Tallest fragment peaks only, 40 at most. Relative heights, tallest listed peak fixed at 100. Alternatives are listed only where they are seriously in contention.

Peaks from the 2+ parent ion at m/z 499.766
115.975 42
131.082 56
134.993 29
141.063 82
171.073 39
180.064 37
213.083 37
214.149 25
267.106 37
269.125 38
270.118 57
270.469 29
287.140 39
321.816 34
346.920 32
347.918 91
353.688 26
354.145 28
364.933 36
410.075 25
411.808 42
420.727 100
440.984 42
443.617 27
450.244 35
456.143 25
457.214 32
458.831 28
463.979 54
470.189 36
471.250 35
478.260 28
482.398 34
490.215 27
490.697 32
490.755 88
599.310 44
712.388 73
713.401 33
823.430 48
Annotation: 131.08 [a2], 141.06 [b2-H2O], 269.13 [b3-H2O], 420.73 [y7^2+], 471.25 [y8^2+], 490.76 [precursor-H2O^2+], 599.31 [y5], 712.39 [y6], 823.43 [y7-NH3]
Peptide candidates:
1. GTQLVHSEK: near certain, 98%
Modified residues: none
Elemental formula: C42H71N13O15
Theoretical neutral mass: 997.5193 Da
Intensity explained: 34%
Bond coverage: 4 of 8
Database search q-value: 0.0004
Neutral mass: 997.517 Da

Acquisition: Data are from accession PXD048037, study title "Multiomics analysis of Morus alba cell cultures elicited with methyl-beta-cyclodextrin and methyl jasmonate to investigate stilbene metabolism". In terms of species, the sample is from Morus alba. Experimental condition: material: suspension culture cells; extract: total protein, phenol extraction, tryptic digest; time: 72 h. The proteins underwent trypsin digestion. The instrument was 6550 iFunnel Q-TOF LC/MS, and the fragmentation method was CID.